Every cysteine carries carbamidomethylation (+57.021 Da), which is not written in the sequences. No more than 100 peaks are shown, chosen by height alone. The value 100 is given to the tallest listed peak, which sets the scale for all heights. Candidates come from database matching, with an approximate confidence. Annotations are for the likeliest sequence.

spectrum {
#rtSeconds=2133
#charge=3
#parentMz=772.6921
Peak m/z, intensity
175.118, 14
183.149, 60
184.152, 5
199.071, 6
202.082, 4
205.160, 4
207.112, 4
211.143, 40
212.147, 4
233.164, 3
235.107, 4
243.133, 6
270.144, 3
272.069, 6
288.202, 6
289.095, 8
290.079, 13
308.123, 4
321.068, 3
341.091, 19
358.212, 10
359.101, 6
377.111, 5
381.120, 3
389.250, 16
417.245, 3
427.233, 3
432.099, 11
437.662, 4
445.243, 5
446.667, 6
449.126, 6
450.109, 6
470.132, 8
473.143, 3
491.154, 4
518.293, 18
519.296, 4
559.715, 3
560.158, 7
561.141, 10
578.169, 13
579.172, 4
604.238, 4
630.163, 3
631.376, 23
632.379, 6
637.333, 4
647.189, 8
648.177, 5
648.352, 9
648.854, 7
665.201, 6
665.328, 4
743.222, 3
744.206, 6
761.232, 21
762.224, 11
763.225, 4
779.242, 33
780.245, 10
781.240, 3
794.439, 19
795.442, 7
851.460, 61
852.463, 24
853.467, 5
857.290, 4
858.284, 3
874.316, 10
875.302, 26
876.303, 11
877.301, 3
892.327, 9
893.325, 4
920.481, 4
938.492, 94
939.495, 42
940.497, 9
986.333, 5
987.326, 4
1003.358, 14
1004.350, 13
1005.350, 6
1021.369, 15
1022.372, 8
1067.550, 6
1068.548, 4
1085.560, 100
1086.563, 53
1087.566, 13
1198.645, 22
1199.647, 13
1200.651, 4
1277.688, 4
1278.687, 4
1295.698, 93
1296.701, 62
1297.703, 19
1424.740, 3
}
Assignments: y(1) +R 175.118; y(2) +L 288.202; y(3) +T 389.250; y(4) +E 518.293; y(5) +I 631.376; y(6) +Y 794.439; y(7) +G 851.460; y(8) +S 938.492; y(9) +F 1085.560; y(10) +L 1198.645; y(11) +P 1295.698; y(11)²⁺ 648.352; y(12) +E 1424.740; b(2) +QC 289.095; b(3) +C 449.126; b(4) +E 578.169; b(5) +S 665.201; b(6) +N 779.242; b(7) +L 892.327; b(8) +E 1021.369; y(8)-H2O 920.481; y(9)-H2O 1067.550; y(11)-H2O 1277.688; b(2)-NH3 272.069; b(3)-NH3 432.099; b(4)-H2O 560.158; b(4)-NH3 561.141; b(5)-H2O 647.189; b(5)-NH3 648.177; b(6)-H2O 761.232; b(7)-H2O 874.316; b(7)-NH3 875.302; b(8)-H2O 1003.358; PL-CO internal 183.149; SN internal 202.082; FS-CO internal 207.112; PL internal 211.143; FS internal 235.107; LE internal 243.133; CE internal 290.079; SGY internal 308.123; CC internal 321.068; PLF internal 358.212; CES-H2O internal 359.101; CES internal 377.111; PLFS internal 445.243; CCE internal 450.109; CESN internal 491.154; PLFSGY internal 665.328; PL-CO internal iso1 184.152; PL internal iso1 212.147; y(4) iso1 519.296; b(4) iso1 579.172; y(5) iso1 632.379; y(11)²⁺ iso1 648.854; b(6) iso1 780.245; y(6) iso1 795.442; y(7) iso1 852.463; y(7) iso2 853.467; b(7)-NH3 iso1 876.303; b(7)-NH3 iso2 877.301; b(7) iso1 893.325; y(8) iso1 939.495; y(8) iso2 940.497; b(8) iso1 1022.372; y(9)-H2O iso1 1068.548; y(9) iso1 1086.563; y(9) iso2 1087.566; y(10) iso1 1199.647; y(10) iso2 1200.651; y(11)-H2O iso1 1278.687; y(11) iso1 1296.701; y(11) iso2 1297.703
Likeliest peptide: QCCESNLEPLFSGYIETLR
Certainty: very strong, 99%
PTMs: only the fixed ones; Molecular formula: C99H154N26O34S2; Calculated monoisotopic mass: 2315.0562 Da; Precursor mass error: -0.8 ppm; Intensity explained: 89%; Bond coverage: 17 of 18; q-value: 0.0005; Neutral mass: 2315.054 Da; Stretches of unproven order: Q1-C2

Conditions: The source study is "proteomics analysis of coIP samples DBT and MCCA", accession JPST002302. The sample analysed here came from Mus musculus. Recorded for this sample: treatment: anti-MCCA antibody pull-down. Peptides were produced with trypsin as the protease. Precursors were fragmented using HCD; instrument: Q Exactive.